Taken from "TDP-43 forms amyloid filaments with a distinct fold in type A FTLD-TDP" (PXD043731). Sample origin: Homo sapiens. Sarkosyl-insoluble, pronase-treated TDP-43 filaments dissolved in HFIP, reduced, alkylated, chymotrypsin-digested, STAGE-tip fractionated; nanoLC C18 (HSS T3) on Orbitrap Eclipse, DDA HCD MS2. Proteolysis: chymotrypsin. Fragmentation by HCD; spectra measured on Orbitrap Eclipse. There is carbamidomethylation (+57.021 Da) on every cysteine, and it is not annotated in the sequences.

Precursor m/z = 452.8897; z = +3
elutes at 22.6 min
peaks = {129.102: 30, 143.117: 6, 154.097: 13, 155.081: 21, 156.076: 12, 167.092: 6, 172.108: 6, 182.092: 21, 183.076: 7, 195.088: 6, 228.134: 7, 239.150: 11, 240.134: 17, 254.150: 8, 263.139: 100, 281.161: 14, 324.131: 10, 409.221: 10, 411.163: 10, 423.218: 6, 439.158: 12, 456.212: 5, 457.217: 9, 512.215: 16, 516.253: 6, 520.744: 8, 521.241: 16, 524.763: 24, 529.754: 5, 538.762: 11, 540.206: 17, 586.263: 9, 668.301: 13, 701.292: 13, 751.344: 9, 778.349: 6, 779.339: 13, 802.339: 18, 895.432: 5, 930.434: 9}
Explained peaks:
int(GH-CO)	167.092
a2	172.108
b2-H2O	182.092
b2-NH3	183.076
int(GH)	195.088
int(VQ)	228.134
y2	263.139
b3-H2O	281.161
int(EGH)	324.131
b4-H2O	409.221
int(DEGH)	439.158
y4	457.217
y9-H2O 2+	520.744
y9-NH3 2+	521.241
y9 2+	529.754
b10-H2O 2+	538.762
y5	586.263
y6	701.292
y7	802.339
y8	930.434
Candidate: QAVQKTDEGHPF (prob. 0.98)
Molecular formula: C59H89N17O20
Monoisotopic mass: 1355.6470 Da
Precursor mass error: +0.2 ppm
Observed mass: 1355.647 Da
Order not shown by the fragments: Q1-V3, G9-H10, P11-F12